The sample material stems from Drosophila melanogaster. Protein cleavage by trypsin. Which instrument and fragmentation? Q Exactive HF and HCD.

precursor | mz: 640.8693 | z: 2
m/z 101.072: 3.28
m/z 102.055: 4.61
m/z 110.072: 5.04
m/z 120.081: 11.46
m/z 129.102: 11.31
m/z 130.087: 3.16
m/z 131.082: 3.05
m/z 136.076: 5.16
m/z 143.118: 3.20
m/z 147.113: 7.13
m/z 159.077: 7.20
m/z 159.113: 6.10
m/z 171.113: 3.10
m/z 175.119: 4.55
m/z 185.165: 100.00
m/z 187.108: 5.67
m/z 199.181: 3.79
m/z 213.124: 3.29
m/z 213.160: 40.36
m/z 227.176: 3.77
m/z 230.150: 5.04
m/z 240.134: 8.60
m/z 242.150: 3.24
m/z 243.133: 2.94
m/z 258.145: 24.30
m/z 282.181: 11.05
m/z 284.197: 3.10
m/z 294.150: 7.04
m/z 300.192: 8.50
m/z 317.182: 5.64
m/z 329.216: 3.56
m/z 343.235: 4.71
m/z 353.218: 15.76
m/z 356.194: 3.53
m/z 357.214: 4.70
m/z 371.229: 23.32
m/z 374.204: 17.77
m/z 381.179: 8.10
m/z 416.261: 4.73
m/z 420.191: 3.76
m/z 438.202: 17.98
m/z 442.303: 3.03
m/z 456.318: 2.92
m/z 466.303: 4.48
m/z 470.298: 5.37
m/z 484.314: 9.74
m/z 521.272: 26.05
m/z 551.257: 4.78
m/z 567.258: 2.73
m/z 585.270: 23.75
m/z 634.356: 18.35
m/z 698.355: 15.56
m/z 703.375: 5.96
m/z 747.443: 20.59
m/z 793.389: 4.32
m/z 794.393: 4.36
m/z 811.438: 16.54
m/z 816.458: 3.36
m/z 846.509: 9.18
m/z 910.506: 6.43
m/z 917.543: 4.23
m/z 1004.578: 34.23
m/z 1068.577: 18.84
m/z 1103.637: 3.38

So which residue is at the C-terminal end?
Lysine (K).

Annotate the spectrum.
120.08 is imm. F, 129.10 is y1-18, 130.09 is y1-17, 131.08 is int(SA-28), 143.12 is int(AV-28), 147.11 is y1, 159.08 is int(SA), 159.11 is int(VS-28), 171.11 is int(AV), 185.17 is a2, 187.11 is int(VS), 199.18 is int(LL-28), 213.16 is b2, 227.18 is int(LL), 230.15 is y2-64, 240.13 is int(VSA-18), 258.15 is int(VSA), 282.18 is b3-18, 284.20 is int(AVL), 294.15 is y2, 300.19 is b3, 317.18 is y3-64, 343.24 is a4, 353.22 is b4-18, 357.21 is int(VSAV), 371.23 is b4, 374.20 is y4-64, 381.18 is y3, 420.19 is y4-18, 438.20 is y4, 442.30 is a5, 470.30 is b5, 521.27 is y5-64, 567.26 is y5-18, 585.27 is y5, 634.36 is y6-64, 698.36 is y6, 747.44 is y7-64, 811.44 is y7, 846.51 is y8-64, 910.51 is y8, 917.54 is y9-64, 1004.58 is y10-64, 1068.58 is y10

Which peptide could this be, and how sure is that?
IVSAVLLFGSM[+15.9949]K
Chance of being right: 0.99

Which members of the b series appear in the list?
b2, b3, b4 and b5.

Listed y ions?
y1, y2, y3, y4, y5, y6, y7, y8 and y10.